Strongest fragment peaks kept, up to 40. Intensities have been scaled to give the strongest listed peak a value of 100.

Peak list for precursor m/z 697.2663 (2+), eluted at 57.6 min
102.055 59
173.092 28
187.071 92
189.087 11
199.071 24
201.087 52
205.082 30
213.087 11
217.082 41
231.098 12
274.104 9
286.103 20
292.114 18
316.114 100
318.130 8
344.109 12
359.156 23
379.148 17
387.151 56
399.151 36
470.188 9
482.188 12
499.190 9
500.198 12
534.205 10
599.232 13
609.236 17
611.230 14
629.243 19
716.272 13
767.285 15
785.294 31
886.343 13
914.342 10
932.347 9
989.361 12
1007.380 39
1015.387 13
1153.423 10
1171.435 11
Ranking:
- AEDAPDGETESSEG (firm)
PTMs: none; Chemical formula: C53H80N14O30; Monoisotopic mass: 1392.5165 Da; Mass error: +1.1 ppm; Matched intensity: 87%; Cleavages seen: 9 of 13; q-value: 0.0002; Order taken from the database: A1-E2, P5-D6, G7-E8, E13-G14
Marked peaks: {"102.055": "imm. E", "173.092": "a2", "187.071": "y2-H2O", "189.087": "ES-CO internal", "199.071": "ES-H2O internal", "201.087": "b2", "205.082": "y2", "213.087": "PD internal", "217.082": "ES internal", "231.098": "ET internal", "274.104": "y3-H2O", "292.114": "y3", "316.114": "b3", "318.130": "TES internal", "359.156": "a4", "379.148": "y4", "387.151": "b4", "399.151": "DAPD internal", "500.198": "PDGET internal", "599.232": "b6", "609.236": "y6", "629.243": "PDGETE internal", "767.285": "b8-H2O", "785.294": "b8", "886.343": "b9", "989.361": "y10-H2O", "1007.380": "y10", "1015.387": "b10", "1171.435": "b12-H2O"}

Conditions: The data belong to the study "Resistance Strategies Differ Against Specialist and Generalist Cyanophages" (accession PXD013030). Sample details: organism: Synechococcus; treatment: cyanophage infection. For digestion, trypsin was used. Instrument: Q Exactive, HCD.